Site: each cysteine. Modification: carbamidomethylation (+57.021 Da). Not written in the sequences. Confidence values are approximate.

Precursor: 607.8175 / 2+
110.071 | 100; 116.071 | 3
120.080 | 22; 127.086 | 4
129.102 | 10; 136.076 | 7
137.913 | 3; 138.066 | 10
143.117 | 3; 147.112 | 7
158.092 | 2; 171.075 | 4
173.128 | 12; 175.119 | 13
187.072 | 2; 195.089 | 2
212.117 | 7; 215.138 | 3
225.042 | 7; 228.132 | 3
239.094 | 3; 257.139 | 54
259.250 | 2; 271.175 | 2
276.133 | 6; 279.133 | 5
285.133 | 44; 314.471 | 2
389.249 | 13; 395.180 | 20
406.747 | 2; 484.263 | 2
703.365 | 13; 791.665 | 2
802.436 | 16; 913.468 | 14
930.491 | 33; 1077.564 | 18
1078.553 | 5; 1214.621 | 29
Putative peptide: HFQVAQDTLR - 0.99
Modified residues: none
Monoisotopic mass: 1213.6204 Da
Precursor error: +0.1 ppm
Matched intensity: 79%
Neutral mass: 1213.620 Da
Residues whose order the peaks leave open: A5-D7, T8-L9
Peak annotations:
110.071 | 100 (imm(H)); 116.071 | 3 (?)
120.080 | 22 (imm(F)); 127.086 | 4 (?)
129.102 | 10 (?); 136.076 | 7 (?)
137.913 | 3 (?); 138.066 | 10 (?)
143.117 | 3 (?); 147.112 | 7 (?)
158.092 | 2 (y1-NH3+); 171.075 | 4 (?)
173.128 | 12 (?); 175.119 | 13 (y1+)
187.072 | 2 (?); 195.089 | 2 (?)
212.117 | 7 (?); 215.138 | 3 (internal-TL)
225.042 | 7 (?); 228.132 | 3 (internal-QV)
239.094 | 3 (?); 257.139 | 54 (a2+)
259.250 | 2 (?); 271.175 | 2 (y2-NH3+)
276.133 | 6 (internal-FQ); 279.133 | 5 (?)
285.133 | 44 (b2+); 314.471 | 2 (?)
389.249 | 13 (y3+); 395.180 | 20 (b3-H2O+)
406.747 | 2 (?); 484.263 | 2 (?)
703.365 | 13 (y6+); 791.665 | 2 (?)
802.436 | 16 (y7+); 913.468 | 14 (y8-NH3+)
930.491 | 33 (y8+); 1077.564 | 18 (y9+)
1078.553 | 5 (?); 1214.621 | 29 (parent+)

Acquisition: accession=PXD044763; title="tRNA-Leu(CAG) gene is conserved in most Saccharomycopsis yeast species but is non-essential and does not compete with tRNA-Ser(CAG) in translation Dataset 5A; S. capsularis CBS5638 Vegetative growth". Taxon: Saccharomycopsis capsularis. Sample details: strain: CBS5638; material: cells; time: 3 days (vegetative growth); medium: YPD agar. Protease: trypsin. The instrument used was Q Exactive. Fragment peaks have been charge-reduced to 1+ wherever their charge could be determined.